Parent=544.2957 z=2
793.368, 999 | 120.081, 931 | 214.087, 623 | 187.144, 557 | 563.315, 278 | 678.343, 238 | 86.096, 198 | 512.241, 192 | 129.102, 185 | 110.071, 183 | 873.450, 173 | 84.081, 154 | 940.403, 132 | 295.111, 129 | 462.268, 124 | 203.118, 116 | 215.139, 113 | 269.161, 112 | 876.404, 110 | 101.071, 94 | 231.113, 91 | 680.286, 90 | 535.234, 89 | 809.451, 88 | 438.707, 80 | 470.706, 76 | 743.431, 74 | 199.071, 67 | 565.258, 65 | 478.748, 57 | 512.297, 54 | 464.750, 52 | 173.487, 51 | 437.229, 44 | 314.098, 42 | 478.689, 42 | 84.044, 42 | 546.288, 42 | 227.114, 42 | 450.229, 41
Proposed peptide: TLTEKM(+15.99)VHI (90%)
Modified residues: oxidation on M6 | Formula: C47H82N12O15S | Error: +2.3 ppm | Protein match: E3 ubiquitin-protein ligase RFWD3 (RFWD3, Q6PCD5) | Position in protein: 762-770 | Species: Homo sapiens
Peaks accounted for:
m/z 187.144: a2
m/z 86.096: immonium L/I
m/z 110.071: immonium H
m/z 873.450: y7
m/z 84.081: immonium K-NH3
m/z 215.139: b2
m/z 269.161: y2
m/z 809.451: y7-CH4SO
m/z 478.748: b8²⁺
m/z 512.297: prec-CH4SO²⁺
m/z 437.229: y7²⁺
m/z 84.044: immonium E-H2O
Probable co-eluting peptide: FM(+15.99)DDTSRSI/2 at m/z 544.24, with b2 295.111, y4 462.268, y5 563.315, y6 678.343, y7 793.368, y8 940.403

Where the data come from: In terms of species, the sample is from Homo sapiens. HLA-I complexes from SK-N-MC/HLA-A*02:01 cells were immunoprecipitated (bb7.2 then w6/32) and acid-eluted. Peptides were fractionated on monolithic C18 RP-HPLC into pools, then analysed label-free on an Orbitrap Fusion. Sample details: run type: fraction series; strain: SK-N-MC expressing HLA-A*02:01; material: cells; health: Ewing sarcoma; treatment: interferon gamma; dose: 100 IU/mL; time: 24 h; extract: HLA class I peptides (bb7.2 immunoprecipitation); fraction: 9. Was there a digestion step? No, the peptides were measured without protease treatment. Instrument: Orbitrap Fusion, HCD.